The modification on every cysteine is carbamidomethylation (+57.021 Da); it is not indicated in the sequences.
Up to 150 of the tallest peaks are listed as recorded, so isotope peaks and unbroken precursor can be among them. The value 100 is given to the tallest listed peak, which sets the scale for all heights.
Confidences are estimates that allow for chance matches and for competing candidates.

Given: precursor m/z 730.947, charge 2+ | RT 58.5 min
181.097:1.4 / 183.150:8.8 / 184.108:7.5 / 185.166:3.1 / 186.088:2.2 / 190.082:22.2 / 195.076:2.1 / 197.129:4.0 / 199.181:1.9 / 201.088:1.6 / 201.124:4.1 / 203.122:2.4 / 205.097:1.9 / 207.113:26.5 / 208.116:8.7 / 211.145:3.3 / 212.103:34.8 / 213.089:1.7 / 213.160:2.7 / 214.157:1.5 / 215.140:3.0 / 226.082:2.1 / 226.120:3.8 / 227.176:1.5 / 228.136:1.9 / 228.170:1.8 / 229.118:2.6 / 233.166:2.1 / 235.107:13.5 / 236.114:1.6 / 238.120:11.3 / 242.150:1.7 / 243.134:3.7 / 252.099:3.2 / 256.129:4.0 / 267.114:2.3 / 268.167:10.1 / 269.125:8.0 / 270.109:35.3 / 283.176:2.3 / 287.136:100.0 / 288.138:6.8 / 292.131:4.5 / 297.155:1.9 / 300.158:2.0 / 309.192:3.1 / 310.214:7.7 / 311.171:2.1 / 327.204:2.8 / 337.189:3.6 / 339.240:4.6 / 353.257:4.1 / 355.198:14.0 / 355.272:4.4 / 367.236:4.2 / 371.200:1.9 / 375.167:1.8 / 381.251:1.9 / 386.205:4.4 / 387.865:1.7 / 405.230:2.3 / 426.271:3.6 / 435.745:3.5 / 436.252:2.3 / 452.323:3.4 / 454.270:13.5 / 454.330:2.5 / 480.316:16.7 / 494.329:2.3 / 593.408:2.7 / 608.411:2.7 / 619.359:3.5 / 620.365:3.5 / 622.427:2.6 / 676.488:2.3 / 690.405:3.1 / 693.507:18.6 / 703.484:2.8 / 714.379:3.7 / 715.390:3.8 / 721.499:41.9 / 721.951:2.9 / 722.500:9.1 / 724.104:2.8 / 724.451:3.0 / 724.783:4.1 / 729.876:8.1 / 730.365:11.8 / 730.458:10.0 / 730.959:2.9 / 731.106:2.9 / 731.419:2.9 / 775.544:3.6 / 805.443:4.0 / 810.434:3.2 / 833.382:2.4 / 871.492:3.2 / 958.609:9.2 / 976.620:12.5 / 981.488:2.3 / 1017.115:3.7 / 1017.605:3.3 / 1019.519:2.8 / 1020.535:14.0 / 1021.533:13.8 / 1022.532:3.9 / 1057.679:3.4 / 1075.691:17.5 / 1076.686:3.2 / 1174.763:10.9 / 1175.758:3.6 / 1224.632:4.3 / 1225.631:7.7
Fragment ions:
| m/z | ion |
|---|---|
| 190.082 | y(2) |
| 287.136 | y(3) |
| 386.205 | y(4) |
| 355.272 | b(3) |
| 622.427 | b(6) |
| 721.499 | b(7) |
| 976.620 | b(10) |
| 1075.691 | b(11) |
| 1174.763 | b(12) |
| 269.125 | y(3)-H2O |
| 270.109 | y(3)-NH3 |
| 703.484 | b(7)-H2O |
| 958.609 | b(10)-H2O |
| 1057.679 | b(11)-H2O |
| 693.507 | a(7) |
| 238.120 | internal-PGT-H2O |
| 256.129 | internal-PGT |
| 268.167 | internal-LGP |
| 310.214 | internal-PIV |
| 311.171 | internal-VPN |
| 355.198 | internal-VPGT |
| 367.236 | internal-GPIV |
| 381.251 | internal-LLGP |
| 454.270 | internal-PGTVV |
| 288.138 | y(3) isotope |
| 722.500 | b(7) isotope |
| 1076.686 | b(11) isotope |
| 1175.758 | b(12) isotope |
Possible identities:
1. KLLGPIVPGTVVPNG: 99%
PTMs: none
Chemical formula: C68H117N17O18
Bonds covered: 7 of 14
Neutral mass: 1459.879 Da

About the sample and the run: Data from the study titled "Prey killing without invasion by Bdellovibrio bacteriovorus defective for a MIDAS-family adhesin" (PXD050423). Sample details: organism: Escherichia coli prey with Bdellovibrio bacteriovorus predator; strain: B. bacteriovorus HD100 Δbd0875 on E. coli S17-1; material: empty bdelloplasts enriched by Percoll gradient; genotype: predator deletion of bd0875 (MIDAS adhesin). Peptides were produced with trypsin as the protease. Acquired on Q Exactive with HCD.